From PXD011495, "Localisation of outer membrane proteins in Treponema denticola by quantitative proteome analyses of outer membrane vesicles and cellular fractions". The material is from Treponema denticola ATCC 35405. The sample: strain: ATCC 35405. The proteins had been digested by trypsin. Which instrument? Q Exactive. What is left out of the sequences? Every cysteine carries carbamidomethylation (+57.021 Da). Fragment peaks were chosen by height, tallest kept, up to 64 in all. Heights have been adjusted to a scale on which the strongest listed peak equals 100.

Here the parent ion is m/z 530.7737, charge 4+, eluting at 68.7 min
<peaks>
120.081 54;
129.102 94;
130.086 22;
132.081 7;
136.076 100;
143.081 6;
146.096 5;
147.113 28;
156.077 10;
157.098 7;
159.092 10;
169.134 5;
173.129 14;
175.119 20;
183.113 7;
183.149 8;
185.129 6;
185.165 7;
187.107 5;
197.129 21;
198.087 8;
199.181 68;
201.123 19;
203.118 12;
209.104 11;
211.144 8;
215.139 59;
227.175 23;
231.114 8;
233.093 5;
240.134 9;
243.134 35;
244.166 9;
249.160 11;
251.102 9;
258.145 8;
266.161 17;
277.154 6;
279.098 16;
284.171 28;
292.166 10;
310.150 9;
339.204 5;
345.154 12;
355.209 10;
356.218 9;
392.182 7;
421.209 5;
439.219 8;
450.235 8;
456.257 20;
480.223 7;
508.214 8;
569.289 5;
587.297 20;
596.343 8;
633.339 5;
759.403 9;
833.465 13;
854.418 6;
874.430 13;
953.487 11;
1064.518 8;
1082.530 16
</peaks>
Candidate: ILELYDYKEVN[-17.0265]GIMTAHK
Confidence in the match: moderate
Other contenders: none
Precursor neutral mass: 2119.066 Da
Marked peaks: 129.102 = y1-H2O, 130.086 = y1-NH3, 136.076 = immonium Y, 147.113 = y1, 199.181 = a2, 227.175 = b2, 266.161 = y2-H2O, 284.171 = y2, 310.150 = TAH internal, 355.209 = y3, 356.218 = b3, 392.182 = LYD internal, 421.209 = YKE internal, 456.257 = y4, 569.289 = y5-H2O, 587.297 = y5, 854.418 = y8, 874.430 = b15-H2O^2, 953.487 = y9, 1064.518 = y10-H2O, 1082.530 = y10